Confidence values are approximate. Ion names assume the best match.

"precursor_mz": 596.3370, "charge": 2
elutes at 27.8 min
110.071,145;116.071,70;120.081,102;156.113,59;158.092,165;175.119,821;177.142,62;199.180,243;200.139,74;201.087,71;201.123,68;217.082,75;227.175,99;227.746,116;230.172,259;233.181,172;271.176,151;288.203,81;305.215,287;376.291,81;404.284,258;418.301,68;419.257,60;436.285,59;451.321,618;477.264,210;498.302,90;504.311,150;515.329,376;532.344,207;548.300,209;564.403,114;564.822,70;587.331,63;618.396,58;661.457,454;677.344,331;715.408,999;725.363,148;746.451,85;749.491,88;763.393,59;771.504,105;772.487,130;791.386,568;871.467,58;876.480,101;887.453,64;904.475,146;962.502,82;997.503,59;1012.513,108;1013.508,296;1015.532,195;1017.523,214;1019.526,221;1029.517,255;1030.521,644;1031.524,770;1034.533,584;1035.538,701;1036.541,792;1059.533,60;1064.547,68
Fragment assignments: 175.119 (y1), 288.203 (y2), 515.329 (y4), 715.408 (y6), 477.264 (b2), 548.300 (b3), 677.344 (b4), 791.386 (b5), 904.475 (b6), 158.092 (y1-17), 271.176 (y2-17), 498.302 (y4-17), 763.393 (a5), 876.480 (a6), 587.331 (precursor-18^2+), 305.215 (cleaved tag)
Possible peptides:
1) [+304.2071]-GDAENLLR 99%
Modified residues: a TMTpro tag on the N-terminus; Calculated monoisotopic mass: 1190.6580 Da; Mass error: +1.2 ppm; Matched intensity: 33%; Bond coverage: 6 of 7; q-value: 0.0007; From protein: SH2 domain-containing adapter protein B (SHB, Q15464); Organism: Homo sapiens; Measured neutral mass: 1190.659 Da; Order not fixed by the main ion series: G1-D2

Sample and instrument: Species of origin: Homo sapiens. The sample: material: cells. Proteins were cut into peptides with trypsin. These are HCD spectra.